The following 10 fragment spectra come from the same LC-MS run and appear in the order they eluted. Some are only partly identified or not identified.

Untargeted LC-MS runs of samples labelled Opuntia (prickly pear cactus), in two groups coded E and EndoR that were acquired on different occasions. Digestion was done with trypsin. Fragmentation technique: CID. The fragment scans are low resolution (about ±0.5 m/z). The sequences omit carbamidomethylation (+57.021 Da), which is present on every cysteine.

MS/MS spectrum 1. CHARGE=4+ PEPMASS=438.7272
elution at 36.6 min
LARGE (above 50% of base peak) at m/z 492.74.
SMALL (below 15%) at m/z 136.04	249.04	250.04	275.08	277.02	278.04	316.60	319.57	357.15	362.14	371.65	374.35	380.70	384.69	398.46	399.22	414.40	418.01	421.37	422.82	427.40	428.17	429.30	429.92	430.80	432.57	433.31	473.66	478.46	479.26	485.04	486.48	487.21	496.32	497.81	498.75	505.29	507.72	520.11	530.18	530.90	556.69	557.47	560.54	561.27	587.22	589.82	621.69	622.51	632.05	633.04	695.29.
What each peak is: y14+++ = 492.74; a2 = 249.04; b2 = 277.02; y6 = 632.05; y5 = 485.04; y6 M+1 = 633.04
Possible sequences:
1. YIGPEHVPVQFGGHSK (confidence 99%)
PTMs: none
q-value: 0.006
Residues whose order the peaks leave open: Y1-I2, G3-Q10, G12-K16

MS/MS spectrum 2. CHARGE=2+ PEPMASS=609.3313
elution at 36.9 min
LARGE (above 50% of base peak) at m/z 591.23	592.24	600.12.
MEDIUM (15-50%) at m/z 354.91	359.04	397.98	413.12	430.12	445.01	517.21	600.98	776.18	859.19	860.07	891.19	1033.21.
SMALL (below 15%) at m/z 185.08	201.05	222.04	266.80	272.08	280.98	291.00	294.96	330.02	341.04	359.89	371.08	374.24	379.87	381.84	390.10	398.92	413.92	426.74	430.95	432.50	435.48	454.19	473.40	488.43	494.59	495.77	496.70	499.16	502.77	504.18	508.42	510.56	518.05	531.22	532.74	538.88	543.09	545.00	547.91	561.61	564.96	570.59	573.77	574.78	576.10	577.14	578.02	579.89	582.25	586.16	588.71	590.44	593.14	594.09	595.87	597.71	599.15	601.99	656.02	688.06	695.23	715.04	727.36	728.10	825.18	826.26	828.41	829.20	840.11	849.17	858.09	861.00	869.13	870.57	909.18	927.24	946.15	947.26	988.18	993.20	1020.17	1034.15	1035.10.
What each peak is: p-H2O++ = 600.12; y8 = 859.19; y10 = 1033.21; b4 = 359.04; y8++ = 430.12; y10++ = 517.21; y8 M+1 = 860.07; y3 = 291.00; y10 M+1 = 1034.15; b9 = 927.24; b4-H2O = 341.04; b9-H2O = 909.18; y4 = 390.10; b4 M+1 = 359.89; b3 = 272.08; b7 = 715.04
Possible sequences:
1. LASSPCVLVSGK (confidence 98%)
PTMs: only the fixed ones
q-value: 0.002
Residues whose order the peaks leave open: L1-A2, P5-V7, S10-K12

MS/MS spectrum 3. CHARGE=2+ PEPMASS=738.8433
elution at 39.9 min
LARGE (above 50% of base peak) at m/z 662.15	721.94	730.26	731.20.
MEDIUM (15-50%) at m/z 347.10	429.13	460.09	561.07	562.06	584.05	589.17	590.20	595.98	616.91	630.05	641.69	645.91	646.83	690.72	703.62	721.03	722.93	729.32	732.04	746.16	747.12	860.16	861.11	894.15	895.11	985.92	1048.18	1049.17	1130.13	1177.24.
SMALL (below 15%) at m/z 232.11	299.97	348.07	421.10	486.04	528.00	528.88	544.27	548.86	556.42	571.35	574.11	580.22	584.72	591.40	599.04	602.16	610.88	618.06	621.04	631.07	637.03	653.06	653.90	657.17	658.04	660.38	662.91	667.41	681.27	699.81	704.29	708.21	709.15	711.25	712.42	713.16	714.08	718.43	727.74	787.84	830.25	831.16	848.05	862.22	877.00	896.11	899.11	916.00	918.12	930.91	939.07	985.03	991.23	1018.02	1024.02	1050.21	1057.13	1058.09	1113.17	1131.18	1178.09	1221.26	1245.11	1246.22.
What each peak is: y5 = 561.07; y8 = 860.16; y10 = 1048.18; y11++ = 589.17; y7 = 746.16; y3 = 347.10; b6 = 616.91; y5 M+1 = 562.06; y11 = 1177.24; b11 = 1130.13; b4 = 429.13; y4 = 460.09; b3 = 299.97; b9 = 916.00; y13++ = 681.27; b6 M+1 = 618.06; y11 M+1 = 1178.09; b7-NH3 = 714.08; b11 M+1 = 1131.18; y2 = 232.11; b5 = 486.04; b7-H2O = 713.16; b9-NH3 = 899.11; y9 = 991.23; b6-H2O = 599.04
Possible sequences:
1. DAIEGMNGQTLDGR (confidence 99%)
PTMs: none
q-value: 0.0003
Residues whose order the peaks leave open: A2-I3, G8-Q9, G13-R14

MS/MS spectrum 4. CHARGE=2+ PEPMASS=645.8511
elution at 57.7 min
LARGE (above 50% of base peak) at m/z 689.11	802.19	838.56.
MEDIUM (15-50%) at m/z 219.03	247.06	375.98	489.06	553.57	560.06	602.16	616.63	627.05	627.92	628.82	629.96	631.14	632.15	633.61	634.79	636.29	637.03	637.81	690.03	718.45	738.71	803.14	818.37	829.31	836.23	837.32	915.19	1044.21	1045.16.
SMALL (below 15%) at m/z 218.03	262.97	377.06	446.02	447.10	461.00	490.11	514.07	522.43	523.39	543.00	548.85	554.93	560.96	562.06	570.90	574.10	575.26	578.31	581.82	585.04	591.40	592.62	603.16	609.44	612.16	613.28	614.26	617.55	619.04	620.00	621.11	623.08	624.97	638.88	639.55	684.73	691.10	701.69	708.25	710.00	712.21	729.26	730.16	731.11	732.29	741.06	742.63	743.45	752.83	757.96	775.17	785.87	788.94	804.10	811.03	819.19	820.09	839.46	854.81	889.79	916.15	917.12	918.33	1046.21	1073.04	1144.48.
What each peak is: y6 = 689.11; y7 = 802.19; b5 = 602.16; y9 = 1044.21; b4 = 489.06; b3 = 375.98; y5 = 560.06; y9 M+1 = 1045.16; a2 = 219.03; y8 = 915.19; b2 = 247.06; y7 M+1 = 803.14; y6 M+1 = 690.03; y8 M+1 = 916.15; b5 M+1 = 603.16; b4 M+1 = 490.11; y4 = 446.02; b6 = 731.11; y5 M+1 = 560.96; b3 M+1 = 377.06; y5-NH3 = 543.00; y2 = 218.03; a4 = 461.00; b10 = 1144.48
Possible sequences:
1. FVEILENDLAK (confidence 70%)
2. FVELIENDLAK (confidence 30%)
The sequence fits with Ile and with Leu.

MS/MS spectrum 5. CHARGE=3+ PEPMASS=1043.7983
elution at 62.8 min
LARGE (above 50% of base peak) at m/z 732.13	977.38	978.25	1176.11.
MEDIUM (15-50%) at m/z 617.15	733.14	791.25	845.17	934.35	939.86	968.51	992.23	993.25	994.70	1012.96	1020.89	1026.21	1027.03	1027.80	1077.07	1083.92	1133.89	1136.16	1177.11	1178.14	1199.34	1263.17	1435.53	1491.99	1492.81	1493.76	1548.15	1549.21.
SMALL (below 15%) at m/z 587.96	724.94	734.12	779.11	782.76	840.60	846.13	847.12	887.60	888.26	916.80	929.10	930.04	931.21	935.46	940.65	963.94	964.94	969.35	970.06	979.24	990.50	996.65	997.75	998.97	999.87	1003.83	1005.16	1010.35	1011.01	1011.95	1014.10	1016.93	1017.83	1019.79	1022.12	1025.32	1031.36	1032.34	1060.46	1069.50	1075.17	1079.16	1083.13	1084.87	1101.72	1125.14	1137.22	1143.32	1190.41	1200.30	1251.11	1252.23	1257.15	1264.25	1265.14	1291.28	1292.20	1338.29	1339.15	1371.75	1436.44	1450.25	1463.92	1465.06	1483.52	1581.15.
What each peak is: y18++ = 977.38; y22++ or b12 = 1176.11; y6 = 732.13; b29++ = 1491.99; b21++ = 1026.21; y17++ = 934.35; y7 = 845.17; y8 = 992.23; y6 M+1 = 733.14; y8 M+1 = 993.25; y5 = 617.15; b28++ = 1435.53; y10 = 1136.16; b19++ = 939.86; b11 = 1077.07; b24++ = 1199.34; b13 = 1263.17; y12 = 1338.29; y7 M+1 = 846.13; y10 M+1 = 1137.22; y15++ = 840.60; y9 = 1079.16; y12 M+1 = 1339.15; b22++ = 1069.50; b8 = 779.11; b13 M+1 = 1264.25; y24++ = 1291.28; y11 = 1251.11
Possible sequences:
1. AGACSTCAGQLVSGEVDQSDGSFLDDNQIK (confidence 99%)
PTMs: only the fixed ones
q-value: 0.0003
Residues whose order the peaks leave open: A1-T6, C7-A8, G9-L11, G14-E15, V16-Q18, D26-Q28

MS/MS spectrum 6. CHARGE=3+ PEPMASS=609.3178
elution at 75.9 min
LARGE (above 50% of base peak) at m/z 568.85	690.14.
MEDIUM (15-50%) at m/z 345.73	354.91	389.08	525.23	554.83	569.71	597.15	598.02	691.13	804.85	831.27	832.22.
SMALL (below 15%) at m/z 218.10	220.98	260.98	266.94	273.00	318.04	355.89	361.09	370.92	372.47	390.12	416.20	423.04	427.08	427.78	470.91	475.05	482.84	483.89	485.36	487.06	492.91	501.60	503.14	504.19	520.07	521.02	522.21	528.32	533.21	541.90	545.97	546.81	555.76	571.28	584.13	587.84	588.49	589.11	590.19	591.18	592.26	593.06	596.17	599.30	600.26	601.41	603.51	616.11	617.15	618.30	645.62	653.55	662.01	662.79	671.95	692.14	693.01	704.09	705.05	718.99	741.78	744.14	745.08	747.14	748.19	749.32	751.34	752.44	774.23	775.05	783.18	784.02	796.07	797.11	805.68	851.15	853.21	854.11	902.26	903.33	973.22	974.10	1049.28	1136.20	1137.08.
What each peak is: b9++ = 568.85; y6 = 690.14; y6 M+1 = 691.13; y6++ = 345.73; b5-H2O = 598.02; b13++ = 804.85; y9++ = 541.90; b6 = 744.14; b5 = 616.11; y11++ = 662.79; b8 = 973.22; b4 = 503.14; y7 = 853.21; y7 M+1 = 854.11; b2 = 260.98
Possible sequences:
1. FLELLQDNYPEFVAK (confidence 99%)
PTMs: none
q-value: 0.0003
Residues whose order the peaks leave open: F1-L2, E3-L4, D7-N8, P10-V13, A14-K15

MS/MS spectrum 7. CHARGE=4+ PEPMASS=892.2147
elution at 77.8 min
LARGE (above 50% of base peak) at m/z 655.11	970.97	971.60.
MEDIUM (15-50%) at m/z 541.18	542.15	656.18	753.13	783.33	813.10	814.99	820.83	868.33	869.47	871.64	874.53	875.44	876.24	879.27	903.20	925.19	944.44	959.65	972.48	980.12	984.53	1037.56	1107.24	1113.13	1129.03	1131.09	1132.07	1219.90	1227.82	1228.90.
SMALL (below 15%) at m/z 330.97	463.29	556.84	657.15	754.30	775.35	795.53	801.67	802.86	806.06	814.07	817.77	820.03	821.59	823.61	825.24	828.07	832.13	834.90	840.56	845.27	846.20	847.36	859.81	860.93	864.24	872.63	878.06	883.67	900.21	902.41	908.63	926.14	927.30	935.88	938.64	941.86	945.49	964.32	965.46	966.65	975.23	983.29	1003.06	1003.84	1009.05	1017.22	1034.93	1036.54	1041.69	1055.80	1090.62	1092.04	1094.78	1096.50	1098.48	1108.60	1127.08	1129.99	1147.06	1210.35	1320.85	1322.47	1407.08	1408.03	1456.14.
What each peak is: y6 = 655.11; y13++ = 753.13; y5 = 541.18; y8 = 868.33; b9 = 944.44; b8 = 845.27; b26++ = 1456.14; y3 = 330.97; b9 M+1 = 945.49
Possible sequences:
1. ILLTSTSEVYGDPLIHPQPETYWGNVNPIGVR (confidence 90%)
PTMs: none
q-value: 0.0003
Residues whose order the peaks leave open: I1-E8, Y10-P19, E20-G24, N25-V26, P28-I29, G30-R32

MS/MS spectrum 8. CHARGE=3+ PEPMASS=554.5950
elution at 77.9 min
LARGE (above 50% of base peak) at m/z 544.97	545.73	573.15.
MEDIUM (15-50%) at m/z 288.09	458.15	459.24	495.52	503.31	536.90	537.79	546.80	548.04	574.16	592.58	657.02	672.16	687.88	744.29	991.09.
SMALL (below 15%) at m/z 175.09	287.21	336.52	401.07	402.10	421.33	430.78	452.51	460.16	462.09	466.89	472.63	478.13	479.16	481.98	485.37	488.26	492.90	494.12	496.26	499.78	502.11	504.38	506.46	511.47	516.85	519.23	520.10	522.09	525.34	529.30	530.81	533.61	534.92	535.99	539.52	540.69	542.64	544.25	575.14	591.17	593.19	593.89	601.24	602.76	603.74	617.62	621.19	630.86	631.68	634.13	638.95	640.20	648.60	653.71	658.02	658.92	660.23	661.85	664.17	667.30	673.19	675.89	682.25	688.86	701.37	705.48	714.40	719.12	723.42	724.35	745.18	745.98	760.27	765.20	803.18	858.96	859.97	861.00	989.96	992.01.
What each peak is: y5 = 573.15; b9++ = 544.97; y5 M+1 = 574.16; y4 = 458.15; y6 = 672.16; b5 = 657.02; b13++ or b6 = 744.29; y9++ = 503.31; b12++ = 687.88; b8++ = 495.52; y2 = 288.09; b5 M+1 = 658.02; b10++ = 602.76; y6 M+1 = 673.19; y12++ = 714.40; y1 = 175.09; y3 = 401.07
Possible sequences:
1. SFCYVSDMVDGLIR (confidence 99%)
PTMs: only the fixed ones
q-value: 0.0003
Residues whose order the peaks leave open: S1-F2, C3-V5, S6-M8

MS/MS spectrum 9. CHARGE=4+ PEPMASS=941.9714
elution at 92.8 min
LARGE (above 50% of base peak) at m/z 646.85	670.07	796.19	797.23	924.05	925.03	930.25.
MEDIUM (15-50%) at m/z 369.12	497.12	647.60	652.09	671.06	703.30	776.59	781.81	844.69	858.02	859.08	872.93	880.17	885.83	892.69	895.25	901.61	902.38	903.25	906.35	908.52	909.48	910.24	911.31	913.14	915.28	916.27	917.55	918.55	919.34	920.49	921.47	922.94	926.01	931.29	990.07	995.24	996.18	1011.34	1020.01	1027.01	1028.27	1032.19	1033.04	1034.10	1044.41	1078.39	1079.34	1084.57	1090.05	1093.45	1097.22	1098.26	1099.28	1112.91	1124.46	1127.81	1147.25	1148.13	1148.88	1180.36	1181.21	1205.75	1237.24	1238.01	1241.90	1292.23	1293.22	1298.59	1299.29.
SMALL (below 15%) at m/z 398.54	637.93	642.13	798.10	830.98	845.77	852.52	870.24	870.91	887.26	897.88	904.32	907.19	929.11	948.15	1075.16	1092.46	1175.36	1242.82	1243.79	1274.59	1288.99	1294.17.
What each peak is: b7 = 670.07; y8 = 796.19; y9 = 924.05; b9 = 930.25; y8 M+1 = 797.23; y19++ = 1011.34; b7 M+1 = 671.06; b22++ = 1237.24; y17++ = 902.38; b12 = 1293.22; y13 = 1292.23; y3 = 369.12; y10 = 995.24; b21++ = 1180.36; b9 M+1 = 931.29; y6 = 642.13; y20++ = 1092.46; b12 M+1 = 1294.17
Possible sequences:
1. AVEAEGIPYTYVSSNYFASYFLPSLAQPGATTPPR (confidence 90%)
PTMs: none
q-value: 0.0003
Residues whose order the peaks leave open: A1-I7, P8-Y9, T10-V12, S13-N15, F17-A18, S19-F21, P23-L25, P28-G29, A30-T32, P33-R35

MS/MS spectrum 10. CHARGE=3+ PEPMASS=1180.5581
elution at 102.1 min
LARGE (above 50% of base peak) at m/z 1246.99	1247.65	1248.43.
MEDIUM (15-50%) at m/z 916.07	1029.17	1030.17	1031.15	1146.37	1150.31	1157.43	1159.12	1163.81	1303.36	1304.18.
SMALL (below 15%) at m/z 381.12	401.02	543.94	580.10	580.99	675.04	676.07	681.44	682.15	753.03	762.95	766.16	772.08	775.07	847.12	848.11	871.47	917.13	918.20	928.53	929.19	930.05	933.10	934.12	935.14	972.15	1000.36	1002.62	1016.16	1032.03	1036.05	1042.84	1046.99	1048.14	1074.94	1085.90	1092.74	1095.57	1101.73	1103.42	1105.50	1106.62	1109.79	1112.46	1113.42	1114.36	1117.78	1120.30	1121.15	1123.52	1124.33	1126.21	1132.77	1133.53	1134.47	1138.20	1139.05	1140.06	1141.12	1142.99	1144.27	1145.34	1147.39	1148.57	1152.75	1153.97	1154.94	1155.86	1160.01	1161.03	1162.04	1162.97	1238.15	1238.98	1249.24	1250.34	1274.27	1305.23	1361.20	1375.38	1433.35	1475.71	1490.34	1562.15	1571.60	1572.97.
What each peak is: y24++ = 1246.99; y24-H2O++ = 1238.15; y22-H2O++ = 1161.03; y13++ = 681.44; y30++ = 1571.60; y18++ = 929.19; y28++ = 1433.35; y21++ = 1112.46; y17++ = 871.47; y19++ = 1002.62
Possible sequences:
1. (pyro)-QSLSYLDGSLPGDYGFDPLGLSDPEGTGGFIEPR (confidence 99%)
PTMs: cyclisation to pyroglutamate on the N-terminus
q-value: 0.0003
Residues whose order the peaks leave open: Q1-S4, Y5-L6, D7-L10, P11-D13, Y14-G15, P18-L21, S22-R34